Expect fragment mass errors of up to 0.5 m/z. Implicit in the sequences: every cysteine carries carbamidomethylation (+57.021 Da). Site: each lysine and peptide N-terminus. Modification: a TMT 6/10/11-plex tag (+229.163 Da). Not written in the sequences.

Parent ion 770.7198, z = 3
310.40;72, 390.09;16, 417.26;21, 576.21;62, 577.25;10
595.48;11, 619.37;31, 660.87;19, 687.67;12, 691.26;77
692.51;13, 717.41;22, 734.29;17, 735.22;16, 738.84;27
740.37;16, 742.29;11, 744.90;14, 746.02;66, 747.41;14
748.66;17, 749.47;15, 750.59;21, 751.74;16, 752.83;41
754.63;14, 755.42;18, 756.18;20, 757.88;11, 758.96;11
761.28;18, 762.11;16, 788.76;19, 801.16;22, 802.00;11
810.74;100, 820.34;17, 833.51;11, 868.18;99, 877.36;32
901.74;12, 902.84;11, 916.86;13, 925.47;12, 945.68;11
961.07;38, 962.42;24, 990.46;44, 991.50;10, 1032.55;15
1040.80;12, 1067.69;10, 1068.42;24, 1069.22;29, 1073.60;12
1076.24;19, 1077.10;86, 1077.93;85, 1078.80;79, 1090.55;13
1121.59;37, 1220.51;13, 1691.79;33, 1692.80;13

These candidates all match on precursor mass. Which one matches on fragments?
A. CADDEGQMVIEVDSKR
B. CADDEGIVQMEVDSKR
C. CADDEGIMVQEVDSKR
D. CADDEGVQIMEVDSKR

Answer: C, CADDEGIMVQEVDSKR. Matched b and y fragment ions: 19 for A, 21 for B, 25 for C and 19 for D.

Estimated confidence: 99%
Labelled peaks:
310.40  y3²⁺
390.09  b1
417.26  y5²⁺
576.21  b3
577.25  b3 iso1
595.48  y8²⁺
619.37  y3
660.87  y9²⁺
691.26  b4
717.41  y10²⁺ or y4-NH3
734.29  y4
746.02  y11²⁺
788.76  b12²⁺
810.74  y12²⁺
820.34  b5
833.51  y5
868.18  y13²⁺
877.36  b6
925.47  y14²⁺
961.07  y15²⁺
962.42  a7 or y6
990.46  b7
991.50  b7 iso1
1068.42  b15²⁺
1073.60  y7-NH3
1090.55  y7
1121.59  b8
1220.51  b9
1691.79  b13
1692.80  b13 iso1